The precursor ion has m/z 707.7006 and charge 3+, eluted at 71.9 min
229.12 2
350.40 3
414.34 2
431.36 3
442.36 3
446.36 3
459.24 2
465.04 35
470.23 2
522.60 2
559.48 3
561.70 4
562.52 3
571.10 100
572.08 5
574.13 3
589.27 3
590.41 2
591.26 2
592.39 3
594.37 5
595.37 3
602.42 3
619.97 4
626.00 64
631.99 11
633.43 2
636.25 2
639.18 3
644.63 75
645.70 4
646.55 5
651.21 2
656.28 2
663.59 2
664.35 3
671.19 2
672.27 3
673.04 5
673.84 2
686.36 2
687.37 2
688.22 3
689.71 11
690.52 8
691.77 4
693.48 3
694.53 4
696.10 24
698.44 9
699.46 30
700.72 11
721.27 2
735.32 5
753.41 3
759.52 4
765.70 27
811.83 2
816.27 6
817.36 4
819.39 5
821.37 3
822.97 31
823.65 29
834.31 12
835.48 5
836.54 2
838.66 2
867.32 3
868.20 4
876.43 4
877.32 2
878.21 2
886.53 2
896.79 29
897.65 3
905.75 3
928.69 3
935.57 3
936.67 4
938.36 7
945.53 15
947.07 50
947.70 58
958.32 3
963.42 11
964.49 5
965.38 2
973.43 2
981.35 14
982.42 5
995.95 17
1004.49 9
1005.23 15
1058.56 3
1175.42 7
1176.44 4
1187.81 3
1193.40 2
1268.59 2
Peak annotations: [(229.12, "b2"), (465.04, "y8²⁺"), (571.10, "y10²⁺"), (602.42, "y5"), (631.99, "y16³⁺"), (644.63, "y11²⁺"), (699.46, "y6"), (700.72, "y12²⁺"), (721.27, "b6"), (765.70, "y13²⁺"), (822.97, "y14²⁺"), (834.31, "b7"), (835.48, "b7 iso1"), (896.79, "y15²⁺"), (947.07, "y16²⁺"), (963.42, "b8-H2O"), (964.49, "b8-H2O iso1"), (981.35, "b8"), (982.42, "b8 iso1"), (995.95, "y17-NH3²⁺ or y17-H2O²⁺"), (1004.49, "y17²⁺"), (1193.40, "b10")]
Matches: {"IDTFDELFPDTKPSQVIR": "secure"}
PTMs: none
Chemical formula: C96H149N23O31
Share of listed intensity explained: 52%
Cleavages seen: 11 of 17
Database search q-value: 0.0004
From protein: Recombinase family protein (BatF92_11850, C6IQL0)
Residues: 94-111
Measured neutral mass: 2120.080 Da
Residues whose order the peaks leave open: P9-D10, T11-K12, S14-R18

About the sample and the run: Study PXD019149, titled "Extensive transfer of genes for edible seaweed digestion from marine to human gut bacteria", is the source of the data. The sample derives from Bacteroides thetaiotaomicron. Sample details: strain: 3731. Proteins were proteolysed with trypsin. Acquisition details: instrument LTQ Orbitrap Classic, fragmentation CID. The fragment scans are low resolution (about ±0.5 m/z).